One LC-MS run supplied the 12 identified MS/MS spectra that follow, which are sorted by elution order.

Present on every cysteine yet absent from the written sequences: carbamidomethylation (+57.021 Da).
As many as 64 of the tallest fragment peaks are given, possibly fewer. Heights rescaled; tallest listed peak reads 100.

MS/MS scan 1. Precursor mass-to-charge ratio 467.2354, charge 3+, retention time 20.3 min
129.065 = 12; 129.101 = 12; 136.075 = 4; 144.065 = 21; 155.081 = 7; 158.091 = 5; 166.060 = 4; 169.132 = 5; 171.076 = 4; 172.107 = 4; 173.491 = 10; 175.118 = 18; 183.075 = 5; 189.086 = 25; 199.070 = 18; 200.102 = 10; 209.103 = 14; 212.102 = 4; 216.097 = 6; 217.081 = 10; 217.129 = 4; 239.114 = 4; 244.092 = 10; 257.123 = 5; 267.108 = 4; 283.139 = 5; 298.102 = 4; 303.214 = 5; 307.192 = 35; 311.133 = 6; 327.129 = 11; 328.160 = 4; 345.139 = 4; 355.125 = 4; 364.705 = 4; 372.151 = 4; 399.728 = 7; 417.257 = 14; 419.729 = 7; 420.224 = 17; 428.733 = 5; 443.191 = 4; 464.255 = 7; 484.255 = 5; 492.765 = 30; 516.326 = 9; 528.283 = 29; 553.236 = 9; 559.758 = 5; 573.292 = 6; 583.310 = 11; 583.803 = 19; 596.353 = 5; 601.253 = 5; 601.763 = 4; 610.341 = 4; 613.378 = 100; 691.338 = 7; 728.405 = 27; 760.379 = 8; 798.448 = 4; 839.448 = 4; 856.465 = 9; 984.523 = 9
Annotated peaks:
613.38: y5
307.19: y5^2
492.77: y9^2
528.28: y10^2
728.41: y6
189.09: a2
583.80: y11-NH3^2
199.07: b2-H2O
175.12: y1
420.22: y7-NH3^2
417.26: y3
129.07: AG internal
327.13: b3-H2O
583.31: y11-H2O^2
244.09: QD internal
217.08: b2
200.10: QA internal
856.47: y7
516.33: y4
984.52: y9
419.73: y7-H2O^2
464.26: y8^2
216.10: QD-CO internal
257.12: QAG internal
428.73: y7^2
596.35: y5-NH3
303.21: y2
158.09: y1-NH3
484.26: y9-NH3^2
172.11: QA-CO internal
364.71: y6^2
372.15: GAQD internal
328.16: QAGA internal
345.14: b3
Best hit: DTQAGAQDPVNKR (confident)

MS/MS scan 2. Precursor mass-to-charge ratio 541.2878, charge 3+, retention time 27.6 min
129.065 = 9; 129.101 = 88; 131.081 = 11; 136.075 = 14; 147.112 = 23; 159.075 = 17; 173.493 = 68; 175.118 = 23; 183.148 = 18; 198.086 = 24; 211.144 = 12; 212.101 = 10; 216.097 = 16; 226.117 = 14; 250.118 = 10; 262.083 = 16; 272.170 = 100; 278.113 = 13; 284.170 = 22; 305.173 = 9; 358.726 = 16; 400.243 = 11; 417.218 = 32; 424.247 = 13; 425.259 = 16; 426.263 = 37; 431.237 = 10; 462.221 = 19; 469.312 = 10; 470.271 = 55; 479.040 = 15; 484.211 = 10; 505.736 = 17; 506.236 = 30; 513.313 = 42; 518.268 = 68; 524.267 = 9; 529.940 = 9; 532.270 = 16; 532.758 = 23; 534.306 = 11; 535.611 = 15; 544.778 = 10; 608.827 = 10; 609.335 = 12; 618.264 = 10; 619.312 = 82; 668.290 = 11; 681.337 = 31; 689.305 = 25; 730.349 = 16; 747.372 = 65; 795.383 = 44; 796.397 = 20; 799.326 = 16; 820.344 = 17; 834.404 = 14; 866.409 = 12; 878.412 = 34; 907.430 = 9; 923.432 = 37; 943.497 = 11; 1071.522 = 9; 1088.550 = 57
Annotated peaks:
619.31: y6
518.27: y5
747.37: y7
1088.55: y10
878.41: y8
417.22: y4
175.12: y1
730.35: y7-NH3
535.61: parent-NH3^3
226.12: b2-NH3
136.08: Y immonium
534.31: b4
544.78: y10^2
608.83: y11^2
1071.52: y10-NH3
Best hit: KNYKPIMQTTGNAR (confident)

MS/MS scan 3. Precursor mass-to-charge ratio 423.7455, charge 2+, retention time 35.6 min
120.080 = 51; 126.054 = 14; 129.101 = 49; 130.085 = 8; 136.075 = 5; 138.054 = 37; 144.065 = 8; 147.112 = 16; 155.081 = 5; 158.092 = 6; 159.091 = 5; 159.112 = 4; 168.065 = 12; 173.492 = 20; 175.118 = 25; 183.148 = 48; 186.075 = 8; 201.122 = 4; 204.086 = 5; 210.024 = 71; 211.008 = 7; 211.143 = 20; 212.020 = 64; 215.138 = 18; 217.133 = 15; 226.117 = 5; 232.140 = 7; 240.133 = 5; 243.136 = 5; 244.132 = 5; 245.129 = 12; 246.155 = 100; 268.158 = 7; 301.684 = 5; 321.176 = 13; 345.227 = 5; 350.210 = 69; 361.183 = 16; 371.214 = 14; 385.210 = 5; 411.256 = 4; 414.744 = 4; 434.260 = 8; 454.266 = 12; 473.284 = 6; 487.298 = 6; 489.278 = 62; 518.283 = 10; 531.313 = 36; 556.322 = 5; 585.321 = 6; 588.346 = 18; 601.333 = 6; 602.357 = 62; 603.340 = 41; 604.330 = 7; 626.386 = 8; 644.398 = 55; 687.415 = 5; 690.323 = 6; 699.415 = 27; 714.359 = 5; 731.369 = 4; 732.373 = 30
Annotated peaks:
246.16: y2
350.21: y6^2
489.28: y4
602.36: y5
120.08: F immonium
699.42: y6
175.12: y1
361.18: y3
217.13: a2
245.13: b2
454.27: PIKD internal
601.33: b5
158.09: y1-NH3
301.68: y5^2
414.74: parent-H2O^2
Best hit: FPIKDAR (confident)

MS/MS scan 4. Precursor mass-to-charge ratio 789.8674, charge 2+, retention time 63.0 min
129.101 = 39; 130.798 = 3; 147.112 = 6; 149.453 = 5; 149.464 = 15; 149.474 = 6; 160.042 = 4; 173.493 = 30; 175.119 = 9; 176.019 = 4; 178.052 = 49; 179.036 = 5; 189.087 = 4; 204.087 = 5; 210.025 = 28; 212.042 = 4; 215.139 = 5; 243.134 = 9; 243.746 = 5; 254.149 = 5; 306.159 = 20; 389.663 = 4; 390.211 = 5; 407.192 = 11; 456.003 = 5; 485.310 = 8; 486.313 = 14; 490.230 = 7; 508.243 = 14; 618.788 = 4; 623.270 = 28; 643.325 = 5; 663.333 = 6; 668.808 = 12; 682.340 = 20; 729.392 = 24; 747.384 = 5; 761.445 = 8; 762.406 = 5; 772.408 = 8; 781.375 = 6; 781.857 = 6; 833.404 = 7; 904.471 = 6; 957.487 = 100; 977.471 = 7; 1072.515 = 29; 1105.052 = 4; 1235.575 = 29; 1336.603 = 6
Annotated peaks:
306.16: y2
668.81: y11^2
175.12: y1
243.13: b2
904.47: y7
663.33: y5
1336.60: y11
215.14: a2
Best hit: IEEGMDQINKDMR (probable)
Another precursor seems to contribute: SEKYDPMPLESQR (2+), giving y3 390.21, b4 508.24, b5 623.27, y6 729.39, y8 957.49, y9 1072.52, y10 1235.58

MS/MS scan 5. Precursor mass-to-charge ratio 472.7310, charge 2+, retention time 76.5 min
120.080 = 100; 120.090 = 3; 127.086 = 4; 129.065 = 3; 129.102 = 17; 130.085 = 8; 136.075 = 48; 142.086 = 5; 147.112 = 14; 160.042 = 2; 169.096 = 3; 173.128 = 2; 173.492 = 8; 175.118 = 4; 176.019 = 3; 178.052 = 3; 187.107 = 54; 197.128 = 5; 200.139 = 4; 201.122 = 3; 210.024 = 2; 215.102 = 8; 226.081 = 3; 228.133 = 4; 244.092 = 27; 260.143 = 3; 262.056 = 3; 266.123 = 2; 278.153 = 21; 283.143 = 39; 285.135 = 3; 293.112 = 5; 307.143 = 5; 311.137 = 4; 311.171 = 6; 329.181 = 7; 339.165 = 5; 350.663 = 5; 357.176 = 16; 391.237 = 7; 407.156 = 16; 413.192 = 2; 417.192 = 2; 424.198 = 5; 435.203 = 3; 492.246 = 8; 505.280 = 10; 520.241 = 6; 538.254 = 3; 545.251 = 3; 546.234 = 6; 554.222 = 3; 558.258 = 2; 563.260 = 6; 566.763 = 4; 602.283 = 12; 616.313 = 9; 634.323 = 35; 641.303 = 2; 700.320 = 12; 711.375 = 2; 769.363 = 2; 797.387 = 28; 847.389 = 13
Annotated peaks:
120.08: F immonium
136.08: Y immonium
283.14: a2
634.32: y5
797.39: y6
244.09: EN internal
278.15: y2
129.10: y1-H2O
357.18: ENI internal
407.16: YEN internal
147.11: y1
505.28: y4
616.31: y5-H2O
130.09: y1-NH3
391.24: y3
520.24: YENI internal
293.11: YE internal
339.17: ENI-H2O internal
228.13: NI internal
200.14: NI-CO internal
311.14: b2
554.22: b4
226.08: EN-H2O internal
260.14: y2-H2O
Best hit: FYENIMK (confident)
Another precursor seems to contribute: DVAGDIFHQQCK (3+), giving b2 215.10, y2 307.14, y3 435.20, y4 563.26, y5 700.32, y6 847.39

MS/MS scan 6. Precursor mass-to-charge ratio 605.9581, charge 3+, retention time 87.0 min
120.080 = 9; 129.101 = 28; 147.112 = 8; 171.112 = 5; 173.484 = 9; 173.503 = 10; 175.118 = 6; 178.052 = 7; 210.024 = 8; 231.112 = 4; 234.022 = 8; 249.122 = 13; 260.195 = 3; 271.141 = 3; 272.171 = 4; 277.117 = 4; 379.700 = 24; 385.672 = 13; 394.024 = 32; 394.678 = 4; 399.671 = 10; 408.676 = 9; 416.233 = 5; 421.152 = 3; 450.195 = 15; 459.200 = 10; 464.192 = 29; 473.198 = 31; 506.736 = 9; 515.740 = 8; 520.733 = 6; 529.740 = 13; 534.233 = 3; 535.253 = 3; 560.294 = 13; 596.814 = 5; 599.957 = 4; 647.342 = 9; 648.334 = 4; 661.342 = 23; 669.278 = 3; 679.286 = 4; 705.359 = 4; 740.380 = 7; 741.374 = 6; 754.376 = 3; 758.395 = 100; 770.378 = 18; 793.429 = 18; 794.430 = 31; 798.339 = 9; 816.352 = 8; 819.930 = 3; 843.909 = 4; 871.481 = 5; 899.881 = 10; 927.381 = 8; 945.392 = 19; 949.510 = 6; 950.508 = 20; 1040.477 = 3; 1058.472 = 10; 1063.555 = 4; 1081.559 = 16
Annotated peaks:
758.40: y6
473.20: b7^2
464.19: b7-H2O^2
379.70: y6^2
661.34: y5
945.39: b7
770.38: y12^2
249.12: a2
560.29: y4
529.74: b8^2
1058.47: b8
399.67: b6-H2O^2
798.34: b6-H2O
647.34: y10^2
408.68: b6^2
120.08: F immonium
927.38: b7-H2O
816.35: b6
740.38: y6-H2O
520.73: b8-H2O^2
175.12: y1
741.37: y6-NH3
871.48: y7
599.96: parent-H2O^3
277.12: b2
843.91: y13^2
679.29: b5
Best hit: EFMDRHEIPTAQWR (confident)

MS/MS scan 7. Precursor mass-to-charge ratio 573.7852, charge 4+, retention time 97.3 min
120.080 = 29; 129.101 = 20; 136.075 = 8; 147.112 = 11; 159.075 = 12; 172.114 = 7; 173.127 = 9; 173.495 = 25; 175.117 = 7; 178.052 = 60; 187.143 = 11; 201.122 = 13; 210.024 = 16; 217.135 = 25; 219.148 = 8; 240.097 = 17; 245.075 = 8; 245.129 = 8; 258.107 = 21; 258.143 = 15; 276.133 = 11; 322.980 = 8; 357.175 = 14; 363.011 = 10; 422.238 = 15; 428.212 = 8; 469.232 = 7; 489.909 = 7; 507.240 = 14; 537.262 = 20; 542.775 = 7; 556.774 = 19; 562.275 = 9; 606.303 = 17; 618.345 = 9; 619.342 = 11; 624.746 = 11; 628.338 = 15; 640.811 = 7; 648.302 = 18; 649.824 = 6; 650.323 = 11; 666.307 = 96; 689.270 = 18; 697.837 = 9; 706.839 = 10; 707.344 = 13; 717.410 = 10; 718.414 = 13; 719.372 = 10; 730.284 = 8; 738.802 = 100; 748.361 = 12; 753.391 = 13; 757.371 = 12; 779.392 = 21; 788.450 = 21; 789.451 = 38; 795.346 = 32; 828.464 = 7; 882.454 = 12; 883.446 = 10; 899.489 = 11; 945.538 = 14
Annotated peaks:
666.31: y5
120.08: F immonium
779.39: y6
537.26: y4
129.10: y1-H2O
556.77: b10^2
648.30: y5-H2O
606.30: b11^2
258.14: y2-NH3
422.24: y3
507.24: b9^2
707.34: b13^2 iso1
748.36: b14-H2O^2
757.37: b14^2
159.08: b2
147.11: y1
706.84: b13^2
697.84: b13-H2O^2
640.81: b12-H2O^2
649.82: b12^2
Best hit: ASEDLKTHMVVSNTLEDFQK (confident)

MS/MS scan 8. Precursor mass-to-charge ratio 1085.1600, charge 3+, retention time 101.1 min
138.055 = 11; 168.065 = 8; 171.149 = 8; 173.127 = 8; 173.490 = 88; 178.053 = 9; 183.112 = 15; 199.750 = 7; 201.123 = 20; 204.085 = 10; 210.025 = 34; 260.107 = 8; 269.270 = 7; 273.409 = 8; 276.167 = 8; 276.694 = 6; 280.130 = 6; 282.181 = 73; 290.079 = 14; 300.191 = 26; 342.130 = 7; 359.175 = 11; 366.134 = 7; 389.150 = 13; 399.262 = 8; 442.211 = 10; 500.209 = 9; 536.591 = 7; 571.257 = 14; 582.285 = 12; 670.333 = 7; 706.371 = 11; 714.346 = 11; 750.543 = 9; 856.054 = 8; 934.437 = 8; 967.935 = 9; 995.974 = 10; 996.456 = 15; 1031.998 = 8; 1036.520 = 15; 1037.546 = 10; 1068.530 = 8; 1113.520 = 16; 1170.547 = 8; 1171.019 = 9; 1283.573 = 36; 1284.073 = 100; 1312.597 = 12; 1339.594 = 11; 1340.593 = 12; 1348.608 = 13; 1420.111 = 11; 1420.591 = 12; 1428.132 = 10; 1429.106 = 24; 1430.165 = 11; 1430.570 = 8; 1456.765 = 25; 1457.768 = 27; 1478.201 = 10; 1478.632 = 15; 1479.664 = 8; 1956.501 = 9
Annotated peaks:
1284.07: y24^2 iso1
282.18: b3-H2O
1283.57: y24^2
300.19: b3
201.12: b2
1036.52: y9
183.11: b2-H2O
389.15: VCE internal
359.18: VVC internal
706.37: y6
1339.59: y25-NH3^2
1428.13: y26^2
995.97: y19^2
276.17: y2
399.26: b4
1170.55: y22^2
173.13: a2
670.33: b6-H2O
342.13: PED internal
Best hit: VTVVCEPEDYAGVAAEMHGSDSKDTSLETR (probable)

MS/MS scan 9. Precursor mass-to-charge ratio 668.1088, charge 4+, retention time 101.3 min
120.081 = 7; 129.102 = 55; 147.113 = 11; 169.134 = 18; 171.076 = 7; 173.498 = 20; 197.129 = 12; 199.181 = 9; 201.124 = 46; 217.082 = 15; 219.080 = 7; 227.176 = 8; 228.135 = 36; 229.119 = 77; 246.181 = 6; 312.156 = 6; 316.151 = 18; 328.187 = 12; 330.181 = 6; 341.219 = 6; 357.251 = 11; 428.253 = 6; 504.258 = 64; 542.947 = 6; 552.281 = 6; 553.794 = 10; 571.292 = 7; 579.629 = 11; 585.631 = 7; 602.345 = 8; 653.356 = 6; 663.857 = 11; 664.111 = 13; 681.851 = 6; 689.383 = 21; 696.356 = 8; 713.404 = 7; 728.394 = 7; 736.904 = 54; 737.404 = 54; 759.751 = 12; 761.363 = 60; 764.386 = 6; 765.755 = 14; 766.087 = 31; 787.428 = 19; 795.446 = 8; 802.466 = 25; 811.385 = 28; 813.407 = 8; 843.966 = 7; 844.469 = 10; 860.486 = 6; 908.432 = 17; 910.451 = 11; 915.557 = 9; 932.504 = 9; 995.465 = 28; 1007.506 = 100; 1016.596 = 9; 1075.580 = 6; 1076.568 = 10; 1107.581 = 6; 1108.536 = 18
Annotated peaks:
129.10: y1-H2O
766.09: y21^3 iso1
802.47: y8
689.38: y7
765.76: y21^3
664.11: parent-NH3^4 iso1
357.25: y3
663.86: parent-NH3^4
147.11: y1
1016.60: y10
915.56: y9
602.35: y6
219.08: a2
585.63: b15^3
571.29: b5
Best hit: DMKPVETHNLHTLHTILSTGSPLK (probable)
Another precursor seems to contribute: LNISFPATGCQK (2+), giving b2 228.14, b3 341.22, b4 428.25, y7 761.36, y8 908.43, y9 995.47

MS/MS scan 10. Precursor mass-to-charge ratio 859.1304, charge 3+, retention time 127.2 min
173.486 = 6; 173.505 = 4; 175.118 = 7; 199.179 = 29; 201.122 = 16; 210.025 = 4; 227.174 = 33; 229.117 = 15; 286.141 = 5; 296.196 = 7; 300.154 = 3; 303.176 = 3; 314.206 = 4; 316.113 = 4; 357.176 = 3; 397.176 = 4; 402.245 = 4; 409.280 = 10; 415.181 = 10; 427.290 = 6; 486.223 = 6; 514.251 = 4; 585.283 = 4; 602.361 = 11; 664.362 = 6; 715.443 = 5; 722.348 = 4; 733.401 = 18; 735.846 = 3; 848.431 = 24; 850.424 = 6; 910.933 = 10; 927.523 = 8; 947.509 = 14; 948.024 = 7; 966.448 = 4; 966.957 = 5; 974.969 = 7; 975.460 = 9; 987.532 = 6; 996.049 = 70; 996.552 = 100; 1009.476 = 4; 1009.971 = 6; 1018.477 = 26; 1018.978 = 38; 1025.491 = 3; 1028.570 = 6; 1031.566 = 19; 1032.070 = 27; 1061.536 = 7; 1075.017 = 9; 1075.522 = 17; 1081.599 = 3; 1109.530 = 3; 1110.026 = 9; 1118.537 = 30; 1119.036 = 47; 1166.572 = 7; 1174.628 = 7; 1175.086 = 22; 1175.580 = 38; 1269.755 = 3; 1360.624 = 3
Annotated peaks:
996.55: y18^2 iso1
996.05: y18^2
1032.07: y19^2 iso1
1031.57: y19^2
201.12: a2
229.12: b2
947.51: y17^2
602.36: y5
415.18: b4
927.52: y8
175.12: y1
1028.57: y9
715.44: y6
286.14: ADV internal
514.25: b5
316.11: EAD internal
585.28: b6
397.18: b4-H2O
1269.76: y11
357.18: ADVA internal
300.15: b3
Best hit: VEADVAPPQVQGDLKTPDLSVQLR (confident)
Another precursor seems to contribute: LLISLSQGNRDESTNVDMSLVQR (3+), giving b2 227.17, y2 303.18, y3 402.25, b4 427.29, y6 733.40, y7 848.43, y9 1061.54

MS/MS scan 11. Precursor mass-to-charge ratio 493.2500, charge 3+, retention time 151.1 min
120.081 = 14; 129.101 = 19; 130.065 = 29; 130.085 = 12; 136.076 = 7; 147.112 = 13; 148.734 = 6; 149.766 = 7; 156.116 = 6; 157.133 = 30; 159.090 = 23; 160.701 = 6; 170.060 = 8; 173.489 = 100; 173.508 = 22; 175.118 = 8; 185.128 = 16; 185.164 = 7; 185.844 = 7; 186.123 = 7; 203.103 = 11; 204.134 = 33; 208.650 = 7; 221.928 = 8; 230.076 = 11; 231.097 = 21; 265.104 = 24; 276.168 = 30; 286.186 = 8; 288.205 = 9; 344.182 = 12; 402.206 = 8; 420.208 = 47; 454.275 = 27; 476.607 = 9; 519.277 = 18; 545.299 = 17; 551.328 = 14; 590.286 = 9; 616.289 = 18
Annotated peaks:
420.21: y4
204.13: y2
157.13: a2
159.09: W immonium
129.10: y1-H2O
519.28: y5
185.13: b2
147.11: y1
130.09: y1-NH3
344.18: LTE internal
186.12: y2-H2O
Best hit: ALTELMNWVSEGK (probable)

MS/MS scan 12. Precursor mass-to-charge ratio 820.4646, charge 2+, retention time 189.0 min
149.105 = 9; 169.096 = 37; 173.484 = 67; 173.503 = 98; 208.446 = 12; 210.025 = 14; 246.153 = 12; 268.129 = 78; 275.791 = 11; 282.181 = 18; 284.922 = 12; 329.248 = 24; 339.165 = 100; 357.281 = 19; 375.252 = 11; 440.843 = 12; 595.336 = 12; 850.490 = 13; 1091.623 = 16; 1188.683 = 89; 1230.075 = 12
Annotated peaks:
339.17: b4
1188.68: y9
268.13: b3
169.10: AP internal
282.18: PAL internal
1091.62: y8
Best hit: [Acetyl]-GAPALPQIWQLYLK (probable)

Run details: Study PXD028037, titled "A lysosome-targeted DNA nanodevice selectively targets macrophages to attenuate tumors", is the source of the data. Sampled organism(s): Mus musculus. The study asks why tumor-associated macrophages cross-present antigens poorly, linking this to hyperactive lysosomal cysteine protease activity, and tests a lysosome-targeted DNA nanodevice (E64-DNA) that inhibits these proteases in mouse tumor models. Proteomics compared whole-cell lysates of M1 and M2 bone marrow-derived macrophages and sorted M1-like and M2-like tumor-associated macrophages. Cells lysed in 4% sodium deoxycholate, reduced with DTT, alkylated with iodoacetamide, trypsin digested overnight, SDC removed by TFA precipitation, desalted on Oasis HLB µElution plate; LC-MS/MS on Orbitrap Fusion Lumos. Protease used: trypsin. The spectra come from Orbitrap Fusion Lumos, and fragmentation was by HCD.